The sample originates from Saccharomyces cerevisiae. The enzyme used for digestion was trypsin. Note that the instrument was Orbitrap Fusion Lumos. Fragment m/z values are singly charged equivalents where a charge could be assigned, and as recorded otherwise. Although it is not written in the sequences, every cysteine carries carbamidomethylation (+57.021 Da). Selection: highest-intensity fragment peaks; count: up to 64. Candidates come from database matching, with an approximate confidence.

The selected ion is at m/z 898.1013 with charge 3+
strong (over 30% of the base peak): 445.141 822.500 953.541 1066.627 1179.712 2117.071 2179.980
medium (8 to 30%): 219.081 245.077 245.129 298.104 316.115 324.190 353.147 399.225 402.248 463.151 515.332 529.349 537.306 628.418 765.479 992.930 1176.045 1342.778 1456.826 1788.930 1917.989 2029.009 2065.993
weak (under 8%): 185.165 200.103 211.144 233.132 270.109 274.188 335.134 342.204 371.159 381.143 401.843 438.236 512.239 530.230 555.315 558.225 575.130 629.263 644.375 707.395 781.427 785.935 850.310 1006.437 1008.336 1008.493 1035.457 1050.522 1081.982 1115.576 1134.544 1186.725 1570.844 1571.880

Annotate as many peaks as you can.
274.19 y2 | 402.25 y3 | 515.33 y4 | 628.42 y5 | 765.48 y6 | 822.50 y7 | 953.54 y8 | 1066.63 y9 | 1179.71 y10 | 1342.78 y11 | 1456.83 y12 | 1570.84 y13 | 785.94 y13²⁺ | 1788.93 y15 | 1917.99 y16 | 2117.07 y18 | 1115.58 y19²⁺ | 245.08 b2 | 316.12 b3 | 463.15 b4 | 2029.01 y17-NH3 | 1050.52 y18-NH3²⁺ | 298.10 b3-H2O | 445.14 b4-H2O | 512.24 b5-CH4SO | 558.23 b5-H2O | 629.26 b6-H2O | 200.10 int(AQ) | 219.08 int(AM(+15.99))

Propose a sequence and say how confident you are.
EDAM(+15.99)IAQESMNNYLLMGHLLQVR (0.99)

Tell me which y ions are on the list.
y2, y3, y4, y5, y6, y7, y8, y9, y10, y11, y12, y13, y15, y16, y18 and y19.

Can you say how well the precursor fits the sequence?
Error +0.1 ppm vs. calculated m/z 898.1012.

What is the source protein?
Ribosome biogenesis protein 15 (NOP15, P53927), residues 143 to 165.